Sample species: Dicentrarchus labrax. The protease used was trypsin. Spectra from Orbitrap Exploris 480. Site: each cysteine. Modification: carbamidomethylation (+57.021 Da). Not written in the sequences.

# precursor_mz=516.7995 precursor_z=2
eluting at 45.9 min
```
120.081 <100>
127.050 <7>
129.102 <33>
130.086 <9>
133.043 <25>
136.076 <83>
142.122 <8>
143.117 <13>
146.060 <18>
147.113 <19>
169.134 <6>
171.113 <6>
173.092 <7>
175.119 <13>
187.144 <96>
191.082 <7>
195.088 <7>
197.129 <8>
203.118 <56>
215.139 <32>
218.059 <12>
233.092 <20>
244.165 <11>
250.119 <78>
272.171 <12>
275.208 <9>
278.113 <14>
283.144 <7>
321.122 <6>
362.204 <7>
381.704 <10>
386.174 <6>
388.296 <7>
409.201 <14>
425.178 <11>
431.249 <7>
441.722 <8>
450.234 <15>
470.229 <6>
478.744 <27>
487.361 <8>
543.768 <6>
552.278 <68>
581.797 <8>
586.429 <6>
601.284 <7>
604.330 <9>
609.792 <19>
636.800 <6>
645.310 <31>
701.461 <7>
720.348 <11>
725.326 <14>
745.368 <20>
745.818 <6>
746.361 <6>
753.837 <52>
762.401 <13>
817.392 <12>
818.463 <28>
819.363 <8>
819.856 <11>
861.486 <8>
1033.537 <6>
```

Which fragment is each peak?
147.113 [y1], 362.204 [y3], 604.330 [y5], 818.463 [y7], 215.139 [b2], 129.102 [y1-H2O], 130.086 [y1-NH3], 197.129 [b2-H2O], 187.144 [a2]

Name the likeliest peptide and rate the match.
TITLEITNK (98%)